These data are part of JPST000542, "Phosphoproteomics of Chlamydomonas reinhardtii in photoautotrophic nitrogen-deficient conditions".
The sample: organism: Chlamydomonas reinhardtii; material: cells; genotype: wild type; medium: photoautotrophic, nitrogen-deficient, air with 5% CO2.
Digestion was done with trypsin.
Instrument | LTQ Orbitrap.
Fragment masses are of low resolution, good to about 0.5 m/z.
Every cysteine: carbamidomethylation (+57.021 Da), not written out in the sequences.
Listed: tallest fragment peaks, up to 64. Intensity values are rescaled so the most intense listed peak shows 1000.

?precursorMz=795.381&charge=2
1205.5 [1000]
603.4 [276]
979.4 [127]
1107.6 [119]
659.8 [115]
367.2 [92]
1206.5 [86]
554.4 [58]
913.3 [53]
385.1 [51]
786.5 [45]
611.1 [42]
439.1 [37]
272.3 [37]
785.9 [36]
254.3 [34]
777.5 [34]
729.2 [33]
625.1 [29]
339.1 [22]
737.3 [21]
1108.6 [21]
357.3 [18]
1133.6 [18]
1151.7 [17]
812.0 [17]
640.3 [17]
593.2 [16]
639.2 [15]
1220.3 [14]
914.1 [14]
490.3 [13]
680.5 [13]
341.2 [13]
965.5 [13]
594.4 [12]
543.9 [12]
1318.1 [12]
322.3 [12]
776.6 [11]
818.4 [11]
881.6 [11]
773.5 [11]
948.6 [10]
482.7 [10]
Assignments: 439.1 -> y3+ +S[Phospho]PR; 625.1 -> y5+ +SV; 979.4 -> y8+ +PEQ; 1205.5 -> y10+ +PE; 603.4 -> y10++; 659.8 -> y11++ +I; 385.1 -> b4+; 341.2 -> y3-H3PO4+; 1107.6 -> y10-H3PO4+; 554.4 -> y10-H3PO4++; 367.2 -> b4-H2O+; 786.5 -> parent-H2O++; 1206.5 -> y10+ isotope
Best match: GLTIPEPEQSVS[Phospho]PR (prob. 0.98)
Modifications: phosphorylation on S12
Elemental formula: C65H109N18O26P
Calculated monoisotopic mass: 1588.7498 Da
Matched intensity: 76%
Bond coverage: 5 of 13
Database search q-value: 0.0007
Measured neutral mass: 1588.747 Da
Order not fixed by the main ion series: G1-T3, P5-E6, P7-Q9, S10-V11, S12-R14